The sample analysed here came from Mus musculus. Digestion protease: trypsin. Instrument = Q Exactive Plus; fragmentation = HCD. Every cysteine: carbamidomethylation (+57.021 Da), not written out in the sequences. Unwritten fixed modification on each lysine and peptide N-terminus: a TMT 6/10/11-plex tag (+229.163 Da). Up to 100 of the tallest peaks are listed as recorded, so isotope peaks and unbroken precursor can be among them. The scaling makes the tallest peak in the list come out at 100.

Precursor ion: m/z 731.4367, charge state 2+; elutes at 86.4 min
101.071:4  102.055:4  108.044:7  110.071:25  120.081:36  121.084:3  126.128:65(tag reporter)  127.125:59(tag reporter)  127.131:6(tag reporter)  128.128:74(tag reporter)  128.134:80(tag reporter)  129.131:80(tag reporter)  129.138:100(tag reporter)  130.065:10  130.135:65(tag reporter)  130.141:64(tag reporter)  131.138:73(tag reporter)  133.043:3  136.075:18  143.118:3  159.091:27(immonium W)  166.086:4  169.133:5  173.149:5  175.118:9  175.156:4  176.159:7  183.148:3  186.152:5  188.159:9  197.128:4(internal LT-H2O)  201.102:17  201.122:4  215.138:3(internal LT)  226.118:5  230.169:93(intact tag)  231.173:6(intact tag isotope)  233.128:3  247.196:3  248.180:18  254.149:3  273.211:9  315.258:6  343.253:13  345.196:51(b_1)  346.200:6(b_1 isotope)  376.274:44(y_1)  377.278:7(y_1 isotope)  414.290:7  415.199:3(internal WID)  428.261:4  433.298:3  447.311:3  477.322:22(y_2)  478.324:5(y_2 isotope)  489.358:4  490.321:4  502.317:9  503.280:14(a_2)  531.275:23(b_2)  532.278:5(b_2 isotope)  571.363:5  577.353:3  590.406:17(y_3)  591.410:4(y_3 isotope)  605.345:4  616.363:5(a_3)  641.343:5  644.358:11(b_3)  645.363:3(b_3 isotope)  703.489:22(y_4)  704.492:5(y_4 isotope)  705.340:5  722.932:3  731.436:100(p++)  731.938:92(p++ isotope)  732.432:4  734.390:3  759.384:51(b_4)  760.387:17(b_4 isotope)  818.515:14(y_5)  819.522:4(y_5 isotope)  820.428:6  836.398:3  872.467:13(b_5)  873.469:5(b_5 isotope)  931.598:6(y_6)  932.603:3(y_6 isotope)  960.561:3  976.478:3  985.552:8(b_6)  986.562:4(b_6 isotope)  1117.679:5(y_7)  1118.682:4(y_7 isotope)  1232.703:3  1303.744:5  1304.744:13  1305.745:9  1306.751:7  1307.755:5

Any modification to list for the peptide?
No reportable modification.

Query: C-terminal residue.
Residue: lysine (K).

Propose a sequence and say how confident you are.
* DWIDILTK, probability 99%

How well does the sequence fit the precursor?
The error is -3.8 ppm, given a calculated m/z of 731.4395.

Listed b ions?
b1, b2, b3, b4, b5 and b6.

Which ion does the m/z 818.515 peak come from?
m/z 818.515 = y_5; the last 5 residues (DILTK), charge 1+.

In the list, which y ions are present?
y1, y2, y3, y4, y5, y6 and y7.